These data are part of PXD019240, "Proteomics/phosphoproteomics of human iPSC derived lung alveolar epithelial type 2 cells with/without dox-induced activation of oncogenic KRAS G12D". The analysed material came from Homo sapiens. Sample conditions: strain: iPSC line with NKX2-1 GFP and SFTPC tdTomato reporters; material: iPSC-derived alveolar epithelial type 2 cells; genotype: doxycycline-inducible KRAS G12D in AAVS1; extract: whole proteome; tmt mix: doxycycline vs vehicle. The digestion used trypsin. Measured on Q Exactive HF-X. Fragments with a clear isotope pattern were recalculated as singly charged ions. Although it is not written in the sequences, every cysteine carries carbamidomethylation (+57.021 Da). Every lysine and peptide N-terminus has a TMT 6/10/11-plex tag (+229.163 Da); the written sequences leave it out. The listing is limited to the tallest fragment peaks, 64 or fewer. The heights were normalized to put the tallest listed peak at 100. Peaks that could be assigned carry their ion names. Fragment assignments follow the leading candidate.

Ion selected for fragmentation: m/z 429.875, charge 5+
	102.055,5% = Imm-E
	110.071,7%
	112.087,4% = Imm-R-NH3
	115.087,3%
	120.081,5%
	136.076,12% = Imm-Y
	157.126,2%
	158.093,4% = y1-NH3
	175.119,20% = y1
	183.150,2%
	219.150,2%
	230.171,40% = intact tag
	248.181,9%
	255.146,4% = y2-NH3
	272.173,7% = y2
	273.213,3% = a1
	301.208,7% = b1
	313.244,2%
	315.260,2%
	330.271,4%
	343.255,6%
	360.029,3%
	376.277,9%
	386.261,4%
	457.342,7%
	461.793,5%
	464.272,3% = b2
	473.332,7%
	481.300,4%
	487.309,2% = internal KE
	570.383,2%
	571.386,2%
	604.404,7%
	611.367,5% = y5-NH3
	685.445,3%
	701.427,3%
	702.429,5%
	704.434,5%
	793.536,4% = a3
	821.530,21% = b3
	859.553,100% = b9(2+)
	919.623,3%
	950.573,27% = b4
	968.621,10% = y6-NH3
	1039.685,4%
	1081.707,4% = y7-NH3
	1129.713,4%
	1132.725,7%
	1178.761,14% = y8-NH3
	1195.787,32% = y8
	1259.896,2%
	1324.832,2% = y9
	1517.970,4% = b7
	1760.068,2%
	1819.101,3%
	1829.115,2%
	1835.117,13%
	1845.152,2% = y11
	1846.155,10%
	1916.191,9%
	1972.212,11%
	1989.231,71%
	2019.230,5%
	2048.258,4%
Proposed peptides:
  AYKEPLKSLRPR: very high
Monoisotopic mass: 2144.3402 Da
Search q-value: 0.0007
Protein: Vacuolar protein sorting-associated protein 72 homolog (VPS72, Q15906)
Organism: Homo sapiens